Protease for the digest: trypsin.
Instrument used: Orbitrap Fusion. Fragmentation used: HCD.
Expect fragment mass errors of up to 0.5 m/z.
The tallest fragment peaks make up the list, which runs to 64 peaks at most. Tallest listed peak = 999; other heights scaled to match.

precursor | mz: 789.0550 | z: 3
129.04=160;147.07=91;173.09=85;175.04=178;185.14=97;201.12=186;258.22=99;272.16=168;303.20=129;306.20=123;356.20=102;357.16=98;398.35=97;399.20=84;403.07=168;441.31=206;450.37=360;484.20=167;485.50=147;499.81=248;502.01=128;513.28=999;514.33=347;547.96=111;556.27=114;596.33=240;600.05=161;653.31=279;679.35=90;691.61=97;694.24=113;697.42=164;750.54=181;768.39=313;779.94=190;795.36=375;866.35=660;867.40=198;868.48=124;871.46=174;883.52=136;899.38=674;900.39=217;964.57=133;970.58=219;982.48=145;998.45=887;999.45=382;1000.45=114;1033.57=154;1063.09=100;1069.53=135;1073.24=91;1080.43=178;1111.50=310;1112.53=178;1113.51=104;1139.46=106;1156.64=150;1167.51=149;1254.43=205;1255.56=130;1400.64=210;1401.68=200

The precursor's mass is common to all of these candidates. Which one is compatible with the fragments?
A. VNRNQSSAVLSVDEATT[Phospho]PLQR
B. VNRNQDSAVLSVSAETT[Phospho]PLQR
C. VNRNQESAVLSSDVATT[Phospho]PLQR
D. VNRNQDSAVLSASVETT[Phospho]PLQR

C

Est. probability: 0.98
Matched peaks: 513.28 (y4+), 998.45 (b9+ or y18++), 899.38 (b8+), 866.35 (y7+), 795.36 (y6+), 450.37 (b8++), 514.33 (y4+ isotope), 768.39 (y7-H3PO4+), 1111.50 (b10+), 499.81 (b9++), 596.33 (y5-H3PO4+), 900.39 (b8+ isotope), 1400.64 (b13+), 1254.43 (y11+), 1401.68 (b13+ isotope), 867.40 (y7+ isotope), 750.54 (b14++), 175.04 (y1+), 1112.53 (b10+ isotope), 1080.43 (y9+), 484.20 (b4+), 697.42 (y6-H3PO4+), 600.05 (b11++), 1167.51 (y10+), 982.48 (y9-H3PO4+), 1069.53 (y10-H3PO4+), 1255.56 (y11+ isotope), 303.20 (y2+), 556.27 (b10++), 694.24 (y5+)